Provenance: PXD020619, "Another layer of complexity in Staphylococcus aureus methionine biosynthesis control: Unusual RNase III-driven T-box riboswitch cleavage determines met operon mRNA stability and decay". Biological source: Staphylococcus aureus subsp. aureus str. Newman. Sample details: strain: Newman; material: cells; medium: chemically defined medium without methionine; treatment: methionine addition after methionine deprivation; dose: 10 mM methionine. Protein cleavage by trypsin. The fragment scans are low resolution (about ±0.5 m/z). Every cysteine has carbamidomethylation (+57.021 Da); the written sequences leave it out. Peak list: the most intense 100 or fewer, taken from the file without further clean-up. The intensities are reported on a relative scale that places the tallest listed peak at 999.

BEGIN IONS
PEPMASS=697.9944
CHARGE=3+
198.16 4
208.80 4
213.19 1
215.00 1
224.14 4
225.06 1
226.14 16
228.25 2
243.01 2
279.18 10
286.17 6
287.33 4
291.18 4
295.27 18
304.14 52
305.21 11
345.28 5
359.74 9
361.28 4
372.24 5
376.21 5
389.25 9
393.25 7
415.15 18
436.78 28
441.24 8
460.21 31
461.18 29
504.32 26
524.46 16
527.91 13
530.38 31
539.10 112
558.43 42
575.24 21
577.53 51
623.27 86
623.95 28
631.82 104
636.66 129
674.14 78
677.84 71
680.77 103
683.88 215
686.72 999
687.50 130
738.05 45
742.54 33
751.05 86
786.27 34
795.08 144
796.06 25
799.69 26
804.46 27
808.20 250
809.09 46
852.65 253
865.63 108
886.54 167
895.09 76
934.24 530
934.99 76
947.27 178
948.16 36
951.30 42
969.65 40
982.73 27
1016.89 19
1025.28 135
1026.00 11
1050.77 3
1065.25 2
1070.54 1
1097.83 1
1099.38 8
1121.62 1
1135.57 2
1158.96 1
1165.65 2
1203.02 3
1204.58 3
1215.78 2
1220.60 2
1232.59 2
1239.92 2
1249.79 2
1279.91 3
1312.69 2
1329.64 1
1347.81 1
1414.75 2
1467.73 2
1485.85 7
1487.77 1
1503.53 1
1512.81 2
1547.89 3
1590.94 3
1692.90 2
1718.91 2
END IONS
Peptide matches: no confident match
Precursor neutral mass: 2090.961 Da